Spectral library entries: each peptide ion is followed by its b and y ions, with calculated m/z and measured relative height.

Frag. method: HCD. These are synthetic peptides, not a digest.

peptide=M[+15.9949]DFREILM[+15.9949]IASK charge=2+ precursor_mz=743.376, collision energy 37
147.113 ... 46.0 y1, 234.145 ... 100.0 y2, 263.070 ... 5.0 b2
305.182 ... 57.0 y3, 404.687 ... 20.0 b6^2, 410.138 ... 3.0 b3
418.266 ... 17.0 y4, 461.229 ... 24.0 b7^2, 534.746 ... 19.0 b8^2
565.301 ... 5.0 y5, 566.239 ... 3.0 b4, 612.344 ... 23.0 y10^2
669.858 ... 1.0 y11^2, 678.385 ... 3.0 y6, 695.282 ... 15.0 b5
808.366 ... 39.0 b6, 920.512 ... 4.0 y8, 921.450 ... 52.0 b7
1068.485 ... 29.0 b8, 1181.569 ... 3.0 b9, 1252.606 ... 2.0 b10

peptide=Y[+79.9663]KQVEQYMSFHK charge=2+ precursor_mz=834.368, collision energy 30
147.113 ... 11.0 y1, 284.172 ... 53.0 y2, 372.132 ... 100.0 b2
431.240 ... 19.0 y3, 500.190 ... 49.0 b3, 510.215 ... 3.0 b7^2
518.272 ... 47.0 y4, 599.259 ... 44.0 b4, 648.806 ... 5.0 y10^2
649.313 ... 44.0 y5, 712.853 ... 29.0 y11^2, 728.302 ... 31.0 b5
761.315 ... 37.0 b11^2, 812.376 ... 53.0 y6, 856.360 ... 18.0 b6
940.435 ... 48.0 y7, 1019.423 ... 17.0 b7, 1069.477 ... 99.0 y8
1150.464 ... 26.0 b8, 1168.546 ... 85.0 y9, 1237.496 ... 8.0 b9
1296.604 ... 56.0 y10, 1384.564 ... 17.0 b10, 1521.623 ... 7.0 b11

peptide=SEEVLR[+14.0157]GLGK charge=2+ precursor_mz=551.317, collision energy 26
147.113 ... 25.0 y1, 204.134 ... 59.0 y2, 217.082 ... 83.0 b2
346.124 ... 56.0 b3, 374.240 ... 20.0 y4, 378.758 ... 10.0 y7^2
443.279 ... 100.0 y8^2, 445.193 ... 23.0 b4, 478.264 ... 5.0 b9^2
507.801 ... 41.0 y9^2, 544.357 ... 22.0 y5, 657.441 ... 62.0 y6
728.394 ... 17.0 b6, 756.509 ... 53.0 y7, 885.552 ... 89.0 y8
898.499 ... 81.0 b8, 955.521 ... 49.0 b9

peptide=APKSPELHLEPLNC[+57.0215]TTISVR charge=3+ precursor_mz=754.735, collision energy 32
169.097 ... 15.0 b2, 175.119 ... 9.0 y1, 297.192 ... 10.0 b3
361.219 ... 7.0 y3, 384.224 ... 16.0 b4, 430.735 ... 21.0 b8^2
474.303 ... 6.0 y4, 487.277 ... 9.0 b9^2, 551.798 ... 31.0 b10^2
575.351 ... 14.0 y5, 580.808 ... 37.0 y10^2, 600.325 ... 7.0 b11^2
610.320 ... 5.0 b6, 656.867 ... 4.0 b12^2, 676.399 ... 17.0 y6
723.404 ... 18.0 b7, 770.401 ... 11.0 y13^2, 826.943 ... 6.0 y14^2
836.429 ... 16.0 y7, 860.462 ... 4.0 b8, 891.464 ... 3.0 y15^2
939.991 ... 29.0 y16^2, 950.472 ... 33.0 y8, 973.547 ... 3.0 b9
983.507 ... 34.0 y17^2, 1047.554 ... 22.0 y18^2, 1063.556 ... 10.0 y9
1096.081 ... 3.0 y19^2, 1102.589 ... 16.0 b10, 1160.609 ... 100.0 y10
1289.652 ... 31.0 y11, 1402.736 ... 20.0 y12, 1539.795 ... 5.0 y13

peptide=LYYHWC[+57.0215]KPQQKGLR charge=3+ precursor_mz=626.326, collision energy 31
175.119 ... 19.0 y1, 277.155 ... 40.0 b2, 345.224 ... 11.0 y3
413.748 ... 30.0 y7^2, 473.319 ... 12.0 y4, 477.796 ... 16.0 y8^2
526.245 ... 5.0 b7^2, 557.811 ... 32.0 y9^2, 574.771 ... 4.0 b8^2
577.277 ... 20.0 b4, 601.378 ... 13.0 y5, 650.851 ... 100.0 y10^2
719.380 ... 81.0 y11^2, 729.437 ... 6.0 y6, 763.356 ... 9.0 b5
800.912 ... 60.0 y12^2, 826.489 ... 55.0 y7, 882.444 ... 16.0 y13^2
954.584 ... 8.0 y8, 1051.482 ... 5.0 b7, 1114.615 ... 10.0 y9
1300.694 ... 9.0 y10